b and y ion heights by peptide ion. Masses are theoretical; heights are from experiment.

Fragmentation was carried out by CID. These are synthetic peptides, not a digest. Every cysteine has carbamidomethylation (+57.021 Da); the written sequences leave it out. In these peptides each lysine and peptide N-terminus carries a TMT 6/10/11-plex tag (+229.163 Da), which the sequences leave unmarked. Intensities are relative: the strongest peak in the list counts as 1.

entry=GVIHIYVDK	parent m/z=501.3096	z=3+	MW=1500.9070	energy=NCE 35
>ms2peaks
318.705/1.000 <b4 2+>
375.247/0.720 <b5 2+>
376.276/0.180 <y1>
377.221/0.050 <y4 2+>
386.260/0.160 <b2>
433.763/0.060 <y5 2+>
456.779/0.630 <b6 2+>
491.303/0.340 <y2>
563.827/0.110 <b8 2+>
590.371/0.430 <y3>
608.369/0.020 <y8 2+>
636.403/0.330 <b4>
749.487/0.050 <b5>
753.434/0.570 <y4>
866.518/0.060 <y5>
END